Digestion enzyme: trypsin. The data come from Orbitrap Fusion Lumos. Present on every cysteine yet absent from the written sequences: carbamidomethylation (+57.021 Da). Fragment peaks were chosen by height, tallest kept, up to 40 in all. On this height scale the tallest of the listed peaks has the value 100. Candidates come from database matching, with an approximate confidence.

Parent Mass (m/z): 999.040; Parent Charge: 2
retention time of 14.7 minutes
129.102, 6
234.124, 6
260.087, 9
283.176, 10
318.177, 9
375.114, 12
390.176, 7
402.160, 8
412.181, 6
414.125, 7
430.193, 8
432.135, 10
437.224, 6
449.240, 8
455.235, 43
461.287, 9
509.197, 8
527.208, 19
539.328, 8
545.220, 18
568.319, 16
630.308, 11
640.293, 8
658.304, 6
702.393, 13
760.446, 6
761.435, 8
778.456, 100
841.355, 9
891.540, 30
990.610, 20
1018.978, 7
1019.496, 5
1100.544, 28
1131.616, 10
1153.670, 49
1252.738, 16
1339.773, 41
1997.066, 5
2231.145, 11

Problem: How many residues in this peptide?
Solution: It contains 19 residues.

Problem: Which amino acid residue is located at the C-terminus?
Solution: Lysine, K.

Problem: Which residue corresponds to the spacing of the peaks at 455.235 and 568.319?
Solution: For a gap of 113.084, the match is leucine or isoleucine (L/I), with residue mass 113.084.

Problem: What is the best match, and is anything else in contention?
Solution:
- LGSGDDISVYVIPLIHGNK: confident, 99%

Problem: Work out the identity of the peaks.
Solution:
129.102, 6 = y1-H2O
234.124, 6 = ?
260.087, 9 = internal-SGD
283.176, 10 = ?
318.177, 9 = y3
375.114, 12 = internal-SGDD
390.176, 7 = ?
402.160, 8 = ?
412.181, 6 = b5-H2O
414.125, 7 = ?
430.193, 8 = b5
432.135, 10 = ?
437.224, 6 = y4-H2O
449.240, 8 = internal-SVYV
455.235, 43 = y4
461.287, 9 = internal-PLIH
509.197, 8 = ?
527.208, 19 = b6-H2O
539.328, 8 = ?
545.220, 18 = b6
568.319, 16 = y5
630.308, 11 = a7
640.293, 8 = b7-H2O
658.304, 6 = b7
702.393, 13 = ?
760.446, 6 = ?
761.435, 8 = y7-NH3
778.456, 100 = y7
841.355, 9 = ?
891.540, 30 = y8
990.610, 20 = y9
1018.978, 7 = ?
1019.496, 5 = ?
1100.544, 28 = ?
1131.616, 10 = ?
1153.670, 49 = y10
1252.738, 16 = y11
1339.773, 41 = y12
1997.066, 5 = p
2231.145, 11 = ?

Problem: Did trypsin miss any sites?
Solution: None present.

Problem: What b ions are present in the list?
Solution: b5, b6 and b7.

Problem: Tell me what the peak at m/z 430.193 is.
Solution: At m/z 430.193: b5, corresponding to the first 5 residues (LGSGD), charge 1+.